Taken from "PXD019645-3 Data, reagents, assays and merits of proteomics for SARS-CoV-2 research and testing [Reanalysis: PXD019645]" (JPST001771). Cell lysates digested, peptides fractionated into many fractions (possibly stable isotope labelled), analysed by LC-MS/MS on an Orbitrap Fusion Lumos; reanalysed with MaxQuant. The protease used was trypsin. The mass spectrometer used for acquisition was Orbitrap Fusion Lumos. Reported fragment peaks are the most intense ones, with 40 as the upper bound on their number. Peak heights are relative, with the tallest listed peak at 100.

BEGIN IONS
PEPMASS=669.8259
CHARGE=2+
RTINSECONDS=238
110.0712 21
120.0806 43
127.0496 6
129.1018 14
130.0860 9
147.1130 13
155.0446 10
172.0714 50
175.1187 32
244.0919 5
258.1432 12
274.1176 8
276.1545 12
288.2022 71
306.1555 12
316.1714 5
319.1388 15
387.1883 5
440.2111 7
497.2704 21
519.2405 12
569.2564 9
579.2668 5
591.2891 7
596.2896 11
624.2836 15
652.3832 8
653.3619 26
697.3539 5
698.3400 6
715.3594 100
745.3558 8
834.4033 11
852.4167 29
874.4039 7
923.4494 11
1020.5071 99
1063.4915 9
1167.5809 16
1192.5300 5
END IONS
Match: GNFPAHPVNEEK [99%]
Modified residues: none | Precursor error: +0.6 ppm | Explained intensity: 74% | Bonds covered: 8 of 11 | Neutral mass: 1337.637 Da
Explained peaks: [(110.0712, "immonium H"), (120.0806, "immonium F"), (129.1018, "y1-H2O"), (130.0860, "y1-NH3"), (147.1130, "y1"), (155.0446, "b2-NH3"), (172.0714, "b2"), (244.0919, "NE internal"), (258.1432, "y2-H2O"), (276.1545, "y2"), (306.1555, "PAH internal"), (319.1388, "b3"), (387.1883, "y3-H2O"), (440.2111, "PVNE internal"), (519.2405, "y4"), (569.2564, "PVNEE internal"), (596.2896, "a6"), (624.2836, "b6"), (697.3539, "y6-H2O"), (698.3400, "y6-NH3"), (715.3594, "y6"), (834.4033, "y7-H2O"), (852.4167, "y7"), (923.4494, "y8"), (1020.5071, "y9"), (1063.4915, "b10"), (1167.5809, "y10"), (1192.5300, "b11")]